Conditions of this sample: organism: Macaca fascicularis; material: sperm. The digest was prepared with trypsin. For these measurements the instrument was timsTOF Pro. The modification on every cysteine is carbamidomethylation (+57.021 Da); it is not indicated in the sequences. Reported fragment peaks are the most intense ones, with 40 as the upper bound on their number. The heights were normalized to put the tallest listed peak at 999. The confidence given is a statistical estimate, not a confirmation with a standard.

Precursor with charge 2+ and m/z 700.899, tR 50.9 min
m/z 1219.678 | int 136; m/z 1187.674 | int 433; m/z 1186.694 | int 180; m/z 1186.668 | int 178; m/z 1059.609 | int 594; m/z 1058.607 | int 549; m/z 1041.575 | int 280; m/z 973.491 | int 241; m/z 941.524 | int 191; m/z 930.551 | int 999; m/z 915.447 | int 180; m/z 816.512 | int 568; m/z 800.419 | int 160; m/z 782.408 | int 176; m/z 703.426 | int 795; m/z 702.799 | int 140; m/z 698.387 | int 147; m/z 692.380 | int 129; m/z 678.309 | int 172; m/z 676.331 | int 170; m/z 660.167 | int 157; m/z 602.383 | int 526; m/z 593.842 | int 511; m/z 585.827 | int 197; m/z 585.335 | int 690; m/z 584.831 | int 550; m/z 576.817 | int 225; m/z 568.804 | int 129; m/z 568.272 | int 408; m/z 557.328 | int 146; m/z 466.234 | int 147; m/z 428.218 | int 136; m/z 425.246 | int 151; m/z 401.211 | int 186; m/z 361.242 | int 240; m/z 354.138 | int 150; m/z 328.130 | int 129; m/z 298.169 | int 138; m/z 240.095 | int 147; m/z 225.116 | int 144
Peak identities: [(361.242, "y3"), (602.383, "y5"), (703.426, "y6"), (816.512, "y7"), (930.551, "y8"), (1058.607, "y9"), (1186.668, "y10"), (593.842, "y10^2+"), (698.387, "b6"), (1041.575, "y9-NH3"), (584.831, "y10-H2O^2+"), (585.335, "y10-NH3^2+"), (568.272, "b5-NH3"), (782.408, "b7-NH3"), (692.380, "parent-NH3^2+"), (1059.609, "y9 isotope")]
Call: TIQQNLTQLTLK (99%)
Molecular formula: C61H109N17O20 | Calculated mass: 1399.8035 Da | Matched intensity: 64% | Bond coverage: 7 of 11 | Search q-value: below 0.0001 | Measured neutral mass: 1399.783 Da | Order not fixed by the main ion series: T1-I2, Q8-L9, T10-K12